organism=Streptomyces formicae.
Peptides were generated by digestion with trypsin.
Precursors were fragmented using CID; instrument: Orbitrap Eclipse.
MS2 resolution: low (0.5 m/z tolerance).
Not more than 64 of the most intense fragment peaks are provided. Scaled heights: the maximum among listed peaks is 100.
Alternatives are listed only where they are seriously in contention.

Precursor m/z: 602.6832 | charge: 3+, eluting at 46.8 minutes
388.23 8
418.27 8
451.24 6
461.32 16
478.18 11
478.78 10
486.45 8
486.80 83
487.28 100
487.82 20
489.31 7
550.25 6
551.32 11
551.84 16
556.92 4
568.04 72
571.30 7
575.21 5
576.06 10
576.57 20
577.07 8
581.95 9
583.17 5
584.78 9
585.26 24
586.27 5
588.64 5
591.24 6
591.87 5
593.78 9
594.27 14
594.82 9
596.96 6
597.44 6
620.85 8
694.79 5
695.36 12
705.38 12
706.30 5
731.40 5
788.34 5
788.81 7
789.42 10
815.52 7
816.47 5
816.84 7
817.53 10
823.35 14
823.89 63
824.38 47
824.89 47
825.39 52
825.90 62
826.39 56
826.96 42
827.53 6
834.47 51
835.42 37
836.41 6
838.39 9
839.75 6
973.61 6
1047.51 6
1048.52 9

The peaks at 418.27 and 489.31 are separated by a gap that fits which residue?
A gap of 71.04 fits alanine (A), residue mass 71.04.

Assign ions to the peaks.
- 487.28: y6++
- 834.47: b5
- 576.57: b3
- 461.32: a2
- 695.36: y10++
- 705.38: b4
- 551.32: y7++
- 418.27: b1
- 489.31: b2
- 706.30: b4 M+1

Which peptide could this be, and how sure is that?
[+304.2071]-LASEEPPK[+304.2071]NGR
Reliability: confident

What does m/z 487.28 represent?
The signal at m/z 487.28 is annotated y6++: the last 6 residues (PPKNGR), charge 2+.

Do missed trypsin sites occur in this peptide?
1, namely after K8.

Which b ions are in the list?
b1, b2, b3, b4 and b5.